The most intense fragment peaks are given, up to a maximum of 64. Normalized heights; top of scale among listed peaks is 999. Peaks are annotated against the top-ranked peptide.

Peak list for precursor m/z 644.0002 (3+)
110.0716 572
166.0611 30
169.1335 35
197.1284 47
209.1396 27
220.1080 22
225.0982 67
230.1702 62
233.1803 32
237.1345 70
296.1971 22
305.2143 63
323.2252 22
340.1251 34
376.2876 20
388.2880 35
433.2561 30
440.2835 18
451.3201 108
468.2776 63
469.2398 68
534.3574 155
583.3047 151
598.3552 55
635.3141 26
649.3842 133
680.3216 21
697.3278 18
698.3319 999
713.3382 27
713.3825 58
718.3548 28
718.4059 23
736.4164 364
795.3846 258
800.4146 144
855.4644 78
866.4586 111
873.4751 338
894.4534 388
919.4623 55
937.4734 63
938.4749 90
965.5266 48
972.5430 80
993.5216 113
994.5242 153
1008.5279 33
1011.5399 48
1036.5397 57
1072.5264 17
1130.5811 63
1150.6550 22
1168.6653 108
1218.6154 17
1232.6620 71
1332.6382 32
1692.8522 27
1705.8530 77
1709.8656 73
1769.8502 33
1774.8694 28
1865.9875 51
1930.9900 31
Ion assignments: 451.3201 is y1+, 598.3552 is y2+, 713.3825 is y3+, 800.4146 is y4+, 937.4734 is y5+, 469.2398 is y5++, 1036.5397 is y6+, 1232.6620 is y8+, 468.2776 is b1+, 583.3047 is b2+, 698.3319 is b3+, 795.3846 is b4+, 894.4534 is b5+, 993.5216 is b6+, 1130.5811 is b7+, 1332.6382 is b9+, 534.3574 is y2-CH4SO+, 649.3842 is y3-CH4SO+, 736.4164 is y4-CH4SO+, 873.4751 is y5-CH4SO+, 919.4623 is y5-H2O+, 972.5430 is y6-CH4SO+, 1168.6653 is y8-CH4SO+, 680.3216 is b3-H2O+, 440.2835 is a1+, 866.4586 is a5+, 965.5266 is a6+, 169.1335 is PV-CO internal, 197.1284 is PV internal, 209.1396 is VH-CO internal, 225.0982 is HS internal, 237.1345 is VH internal, 296.1971 is PVV internal, 340.1251 is HSD internal, 433.2561 is PVVH internal, 635.3141 is PVVHSD internal, 110.0716 is imm(H), 305.2143 is intact tag
Sequences that fit:
1) (tmtpro)-YDDPVVHSDM(ox)K(tmtpro)	99%
PTMs: a TMTpro tag on the N-terminus, oxidation on M10 and a TMTpro tag on K11
Elemental formula: C72[13C]14H134N16[15N]4O27S
Monoisotopic mass: 1928.9799 Da
Share of listed intensity explained: 82%
Taxon: Python bivittatus

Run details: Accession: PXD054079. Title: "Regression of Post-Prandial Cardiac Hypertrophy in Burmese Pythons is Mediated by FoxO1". Derived from Python bivittatus. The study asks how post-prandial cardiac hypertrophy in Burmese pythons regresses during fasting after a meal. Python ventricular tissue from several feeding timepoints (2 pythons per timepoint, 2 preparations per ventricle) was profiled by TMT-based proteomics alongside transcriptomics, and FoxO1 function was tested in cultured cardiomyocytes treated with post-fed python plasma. Sample details: material: heart ventricle tissue; mixed: pooled feeding timepoints (TMT multiplex). The digesting enzyme was trypsin. Acquisition instrument: Q Exactive HF-X. Peaks come from MaxQuant's processed lists, in which most multiply charged fragments are given as 1+.